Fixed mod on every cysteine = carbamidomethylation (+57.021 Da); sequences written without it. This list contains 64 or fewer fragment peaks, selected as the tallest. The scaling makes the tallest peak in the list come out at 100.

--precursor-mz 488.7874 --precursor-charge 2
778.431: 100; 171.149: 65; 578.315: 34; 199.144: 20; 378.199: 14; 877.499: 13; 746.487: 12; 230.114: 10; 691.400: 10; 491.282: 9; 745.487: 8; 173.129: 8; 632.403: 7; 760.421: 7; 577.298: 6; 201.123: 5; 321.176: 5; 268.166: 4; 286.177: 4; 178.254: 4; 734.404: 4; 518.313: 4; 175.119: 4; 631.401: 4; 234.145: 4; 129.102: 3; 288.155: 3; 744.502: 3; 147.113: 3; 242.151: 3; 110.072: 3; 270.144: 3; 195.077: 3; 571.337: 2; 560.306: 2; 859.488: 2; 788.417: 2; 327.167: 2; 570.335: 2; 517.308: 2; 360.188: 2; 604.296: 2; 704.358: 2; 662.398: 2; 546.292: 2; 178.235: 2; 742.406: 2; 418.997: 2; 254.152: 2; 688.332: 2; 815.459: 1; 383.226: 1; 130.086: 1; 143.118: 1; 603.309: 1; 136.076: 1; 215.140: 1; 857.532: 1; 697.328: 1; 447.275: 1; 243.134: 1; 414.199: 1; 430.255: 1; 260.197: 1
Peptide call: VVSISLGSSK (confident, 99%)
Monoisotopic mass: 975.5601 Da
Precursor error: +0.2 ppm
Bonds covered: 9 of 9
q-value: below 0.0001
Observed mass: 975.560 Da
Order not fixed by the main ion series: none
What each peak is:
129.102: y1-H2O
130.086: y1-NH3
147.113: y1
171.149: a2
173.129: internal SI-CO
199.144: b2
201.123: internal SI
234.145: y2
268.166: b3-H2O
270.144: internal SIS-H2O
286.177: b3
288.155: internal SIS
321.176: y3
360.188: y4-H2O
378.199: y4
491.282: y5
560.306: y6-H2O
578.315: y6
691.400: y7
760.421: y8-H2O
778.431: y8
859.488: y9-H2O
877.499: y9

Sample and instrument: Species sampled: Moorella thermoacetica ATCC 39073. Sample conditions: strain: ATCC 39073. Proteolysis: trypsin. Mass spectrometer: Orbitrap Fusion Lumos. Fragmentation method: HCD.